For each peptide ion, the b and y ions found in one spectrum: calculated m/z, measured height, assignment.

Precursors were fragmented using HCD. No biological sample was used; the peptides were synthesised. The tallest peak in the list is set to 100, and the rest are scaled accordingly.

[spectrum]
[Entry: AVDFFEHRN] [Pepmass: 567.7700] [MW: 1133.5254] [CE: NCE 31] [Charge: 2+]
mz:133.061 int:6 "y1+"
mz:171.113 int:41 "b2+"
mz:286.140 int:62 "b3+"
mz:289.162 int:16 "y2+"
mz:351.670 int:12 "y5++"
mz:425.204 int:44 "y6++"
mz:426.221 int:41 "y3+"
mz:433.208 int:9 "b4+"
mz:482.717 int:69 "y7++"
mz:501.743 int:9 "b8++"
mz:532.251 int:31 "y8++"
mz:555.263 int:46 "y4+"
mz:580.277 int:4 "b5+"
mz:702.332 int:65 "y5+"
mz:709.319 int:3 "b6+"
mz:846.378 int:3 "b7+"
mz:849.400 int:37 "y6+"
mz:964.427 int:100 "y7+"

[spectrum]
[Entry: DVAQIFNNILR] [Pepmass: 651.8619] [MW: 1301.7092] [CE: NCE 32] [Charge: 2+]
mz:175.119 int:12 "y1+"
mz:215.103 int:61 "b2+"
mz:286.140 int:20 "b3+"
mz:288.203 int:9 "y2+"
mz:388.724 int:1 "y6++"
mz:401.287 int:5 "y3+"
mz:414.198 int:18 "b4+"
mz:515.330 int:8 "y4+"
mz:527.282 int:9 "b5+"
mz:629.373 int:25 "y5+"
mz:776.441 int:100 "y6+"
mz:889.525 int:67 "y7+"
mz:1017.584 int:22 "y8+"
mz:1088.621 int:21 "y9+"

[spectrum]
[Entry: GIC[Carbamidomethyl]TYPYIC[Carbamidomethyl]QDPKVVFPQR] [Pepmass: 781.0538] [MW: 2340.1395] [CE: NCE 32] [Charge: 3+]
mz:171.113 int:11 "b2+"
mz:175.119 int:7 "y1+"
mz:331.143 int:14 "b3+"
mz:400.230 int:24 "y3+"
mz:432.191 int:4 "b4+"
mz:485.795 int:16 "y8++"
mz:547.299 int:20 "y4+"
mz:595.254 int:2 "b5+"
mz:646.367 int:16 "y5+"
mz:687.353 int:15 "y11++"
mz:743.895 int:16 "y12++"
mz:745.436 int:13 "y6+"
mz:825.427 int:11 "y13++"
mz:873.531 int:3 "y7+"
mz:873.953 int:100 "y14++"
mz:955.485 int:19 "y15++"
mz:970.583 int:65 "y8+"
mz:1006.009 int:4 "y16++"
mz:1085.610 int:10 "y9+"
mz:1086.024 int:2 "y17++"
mz:1213.669 int:6 "y10+"
mz:1373.699 int:11 "y11+"
mz:1486.783 int:2 "y12+"

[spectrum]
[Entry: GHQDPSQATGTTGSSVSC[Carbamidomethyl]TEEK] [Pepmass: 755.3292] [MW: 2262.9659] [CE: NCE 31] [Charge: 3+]
mz:147.113 int:10 "y1+"
mz:195.088 int:51 "b2+"
mz:203.103 int:5 "y3++"
mz:276.155 int:14 "y2+"
mz:311.633 int:4 "b6++"
mz:323.146 int:13 "b3+"
mz:375.662 int:10 "b7++"
mz:405.198 int:8 "y3+"
mz:411.180 int:19 "b8++"
mz:438.173 int:43 "b4+"
mz:461.704 int:11 "b9++"
mz:490.215 int:6 "b10++"
mz:506.246 int:21 "y4+"
mz:535.226 int:4 "b5+"
mz:540.739 int:8 "b11++"
mz:591.263 int:3 "b12++"
mz:592.759 int:7 "y11++"
mz:622.258 int:13 "b6+"
mz:663.289 int:4 "b14++"
mz:666.276 int:23 "y5+"
mz:750.317 int:29 "b7+"
mz:753.308 int:100 "y6+"
mz:756.340 int:71 "b16++"
mz:821.354 int:37 "b8+"
mz:852.377 int:38 "y7+"
mz:922.401 int:20 "b9+"
mz:939.409 int:40 "y8+"
mz:979.423 int:14 "b10+"
mz:1026.441 int:36 "y9+"
mz:1080.470 int:7 "b11+"
mz:1083.462 int:63 "y10+"
mz:1181.518 int:4 "b12+"
mz:1184.510 int:30 "y11+"
mz:1238.540 int:3 "b13+"
mz:1285.558 int:9 "y12+"
mz:1325.572 int:4 "b14+"
mz:1342.579 int:13 "y13+"
mz:1412.604 int:3 "b15+"
mz:1443.627 int:5 "y14+"

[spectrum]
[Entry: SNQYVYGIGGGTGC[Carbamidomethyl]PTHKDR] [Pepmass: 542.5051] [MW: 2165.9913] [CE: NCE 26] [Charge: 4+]
mz:175.119 int:3 "y1+"
mz:330.141 int:3 "b3+"
mz:414.860 int:4 "y12+++"
mz:452.554 int:2 "y13+++"
mz:485.730 int:11 "y8++"
mz:493.204 int:4 "b4+"
mz:525.916 int:2 "y15+++"
mz:536.254 int:7 "y9++"
mz:564.764 int:14 "y10++"
mz:592.273 int:8 "b5+"
mz:593.275 int:28 "y11++"
mz:613.293 int:6 "y17+++"
mz:621.786 int:100 "y12++"
mz:678.328 int:3 "y13++"
mz:706.839 int:9 "y14++"
mz:753.400 int:7 "y6+"
mz:755.336 int:2 "b6+"
mz:788.370 int:5 "y15++"
mz:812.357 int:21 "b7+"

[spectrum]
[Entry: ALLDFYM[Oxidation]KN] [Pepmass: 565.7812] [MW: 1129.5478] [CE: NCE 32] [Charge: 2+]
mz:133.061 int:9 "y1+"
mz:185.128 int:100 "b2+"
mz:261.156 int:44 "y2+"
mz:298.213 int:11 "b3+"
mz:359.665 int:6 "y5++"
mz:408.191 int:31 "y3+"
mz:413.239 int:8 "b4+"
mz:473.721 int:4 "y7++"
mz:571.254 int:32 "y4+"
mz:718.323 int:44 "y5+"
mz:833.350 int:70 "y6+"
mz:946.434 int:60 "y7+"